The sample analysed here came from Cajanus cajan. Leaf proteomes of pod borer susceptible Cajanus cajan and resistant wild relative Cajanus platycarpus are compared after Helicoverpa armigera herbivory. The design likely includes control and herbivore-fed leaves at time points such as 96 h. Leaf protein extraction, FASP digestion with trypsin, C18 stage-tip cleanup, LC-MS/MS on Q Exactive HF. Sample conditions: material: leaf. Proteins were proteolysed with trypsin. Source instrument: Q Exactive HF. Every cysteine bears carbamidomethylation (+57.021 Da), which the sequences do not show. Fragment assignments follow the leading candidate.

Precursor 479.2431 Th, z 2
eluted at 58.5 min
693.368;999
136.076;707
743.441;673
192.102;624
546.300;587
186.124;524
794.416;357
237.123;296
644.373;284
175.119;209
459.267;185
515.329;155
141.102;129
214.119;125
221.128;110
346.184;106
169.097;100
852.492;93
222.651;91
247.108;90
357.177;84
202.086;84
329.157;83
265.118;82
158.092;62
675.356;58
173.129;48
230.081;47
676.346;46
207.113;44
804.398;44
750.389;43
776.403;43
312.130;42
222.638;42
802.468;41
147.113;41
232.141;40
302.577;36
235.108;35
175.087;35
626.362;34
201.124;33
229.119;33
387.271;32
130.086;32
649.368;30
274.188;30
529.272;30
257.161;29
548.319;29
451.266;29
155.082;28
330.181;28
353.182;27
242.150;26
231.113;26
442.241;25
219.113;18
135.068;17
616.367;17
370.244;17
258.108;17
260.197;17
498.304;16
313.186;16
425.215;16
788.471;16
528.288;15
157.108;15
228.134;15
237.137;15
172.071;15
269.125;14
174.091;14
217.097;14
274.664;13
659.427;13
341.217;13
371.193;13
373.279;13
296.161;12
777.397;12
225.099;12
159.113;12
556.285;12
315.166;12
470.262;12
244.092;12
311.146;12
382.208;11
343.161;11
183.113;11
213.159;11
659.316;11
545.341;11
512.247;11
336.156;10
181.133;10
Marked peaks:
  175.119 y1
  232.141 y2
  346.184 y3
  459.267 y4
  546.300 y5
  693.368 y6
  794.416 y7
  265.118 b2
  157.108 y1-H2O
  158.092 y1-NH3
  329.157 y3-NH3
  442.241 y4-NH3
  528.288 y5-H2O
  529.272 y5-NH3
  675.356 y6-H2O
  676.346 y6-NH3
  776.403 y7-H2O
  247.108 b2-H2O
  237.123 a2
  172.071 int NG
  173.129 int SL-CO
  183.113 int SL-H2O
  201.124 int SL
  207.113 int FS-CO
  217.097 int FS-H2O
  228.134 int LN
  235.108 int FS
  315.166 int SLN
  336.156 int TFS
  136.076 imm(Y)
Sequence: YTFSLNGR
Estimated probability: 0.99
Alternatives: none found
Modifications: none
Explained intensity: 50%
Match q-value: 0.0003
Taxon: Cajanus cajan
Residues the ladder does not order: none